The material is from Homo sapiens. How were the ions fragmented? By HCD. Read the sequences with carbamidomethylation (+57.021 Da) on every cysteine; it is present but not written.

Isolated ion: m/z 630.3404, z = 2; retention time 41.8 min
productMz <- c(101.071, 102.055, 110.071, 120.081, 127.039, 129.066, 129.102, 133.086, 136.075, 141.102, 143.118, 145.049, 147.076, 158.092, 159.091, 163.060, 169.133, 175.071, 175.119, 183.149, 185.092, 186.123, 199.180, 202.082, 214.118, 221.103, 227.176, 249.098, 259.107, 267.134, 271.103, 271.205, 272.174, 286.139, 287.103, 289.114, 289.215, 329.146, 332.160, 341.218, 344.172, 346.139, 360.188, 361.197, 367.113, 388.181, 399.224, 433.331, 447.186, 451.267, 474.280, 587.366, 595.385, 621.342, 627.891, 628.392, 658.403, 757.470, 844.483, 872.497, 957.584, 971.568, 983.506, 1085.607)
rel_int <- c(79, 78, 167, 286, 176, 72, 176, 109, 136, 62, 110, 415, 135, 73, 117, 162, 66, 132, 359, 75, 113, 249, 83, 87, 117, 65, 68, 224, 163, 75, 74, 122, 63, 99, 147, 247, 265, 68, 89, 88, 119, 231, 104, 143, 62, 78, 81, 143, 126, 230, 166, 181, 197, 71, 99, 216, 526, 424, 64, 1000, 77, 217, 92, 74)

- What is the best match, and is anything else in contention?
    SSNVDVALLWR (99%)

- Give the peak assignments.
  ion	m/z
y7	872.50
y5	658.40
y6	757.47
y1	175.12
internal NV-CO	186.12
b3	289.11
y8	971.57
y4	587.37
y3	474.28
y2	361.20
a2	147.08
b2	175.07
y2-NH3	344.17
Imm-W	159.09
internal NV	214.12
a4	360.19
internal DVA	286.14
internal SN	202.08
internal LL-CO	199.18
internal DVAL	399.22
b4	388.18
b3-H2O	271.10
y9	1085.61
y1-NH3	158.09
internal NVD	329.15
internal LL	227.18

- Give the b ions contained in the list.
  b2, b3 and b4.

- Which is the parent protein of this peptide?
  Microsomal triglyceride transfer protein large subunit (MTTP, P55157), residues 60 to 70.